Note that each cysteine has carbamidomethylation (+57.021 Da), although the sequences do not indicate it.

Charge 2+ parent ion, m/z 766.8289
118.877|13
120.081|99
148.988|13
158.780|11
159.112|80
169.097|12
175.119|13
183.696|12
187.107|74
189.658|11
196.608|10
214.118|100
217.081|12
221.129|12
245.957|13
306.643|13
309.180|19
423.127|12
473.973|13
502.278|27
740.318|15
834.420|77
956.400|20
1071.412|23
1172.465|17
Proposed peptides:
  VNFTDN(deam)TSESFDR 95%
Modified residues: deamidation on N6 | Theoretical neutral mass: 1531.6427 Da | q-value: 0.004 | Neutral mass: 1531.643 Da | Order not fixed by the main ion series: V1-N2, N6-T7, S8-D12
Peaks accounted for: {"y1": 175.12, "y6": 740.32, "y8": 956.40, "y9": 1071.41, "y10": 1172.47, "b2": 214.12, "imm F": 120.08}

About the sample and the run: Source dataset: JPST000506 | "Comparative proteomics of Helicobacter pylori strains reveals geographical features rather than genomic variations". Experimental condition: organism: Helicobacter pylori. The sample was digested using trypsin.